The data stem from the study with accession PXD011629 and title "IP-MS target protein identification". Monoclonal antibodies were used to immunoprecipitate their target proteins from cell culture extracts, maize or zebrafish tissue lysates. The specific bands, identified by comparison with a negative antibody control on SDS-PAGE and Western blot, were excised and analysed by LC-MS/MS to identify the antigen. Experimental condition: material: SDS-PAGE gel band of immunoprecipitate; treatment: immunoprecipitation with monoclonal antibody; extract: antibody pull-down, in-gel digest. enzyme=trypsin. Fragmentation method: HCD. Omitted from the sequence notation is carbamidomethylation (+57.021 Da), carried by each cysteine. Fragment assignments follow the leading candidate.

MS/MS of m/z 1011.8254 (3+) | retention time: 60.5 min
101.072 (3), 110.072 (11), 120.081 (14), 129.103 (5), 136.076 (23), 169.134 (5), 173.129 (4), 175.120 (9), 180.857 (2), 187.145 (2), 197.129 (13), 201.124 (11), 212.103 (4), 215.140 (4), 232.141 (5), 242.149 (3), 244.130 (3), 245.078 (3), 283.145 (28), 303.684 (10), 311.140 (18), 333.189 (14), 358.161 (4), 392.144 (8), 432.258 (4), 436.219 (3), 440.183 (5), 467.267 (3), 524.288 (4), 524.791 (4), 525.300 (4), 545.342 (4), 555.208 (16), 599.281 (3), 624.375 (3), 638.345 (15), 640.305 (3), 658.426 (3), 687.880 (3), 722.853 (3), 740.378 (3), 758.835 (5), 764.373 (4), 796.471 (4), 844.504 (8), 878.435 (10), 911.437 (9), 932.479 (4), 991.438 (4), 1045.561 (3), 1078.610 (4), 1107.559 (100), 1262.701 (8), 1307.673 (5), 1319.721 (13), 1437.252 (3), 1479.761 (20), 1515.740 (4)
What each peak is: 110.072 immonium H; 120.081 immonium F; 136.076 immonium Y; 173.129 int. VT-CO; 175.120 y1; 201.124 int. VT; 232.141 y2; 244.130 int. SGV; 245.078 int. ED; 283.145 a2; 311.140 b2; 333.189 y3; 358.161 int. EDI; 392.144 int. FED; 432.258 y4; 440.183 b3; 545.342 y5; 555.208 b4; 658.426 y6; 740.378 y13²⁺; 844.504 y7; 1078.610 y9; 1262.701 y11; 1319.721 y12; 1479.761 y13
First choice: YFEDIYGYSGVFICGPSPHWLLVTGR
Confidence: 99%
Next best: none close
PTMs: only the fixed ones
Theoretical neutral mass: 3032.4531 Da
Precursor error: +0.4 ppm
Share of listed intensity explained: 48%
From protein: Cleavage and polyadenylation specificity factor subunit 1 (CPSF1, Q10570)
Location: 933-958
Taxon: Homo sapiens
Observed mass: 3032.454 Da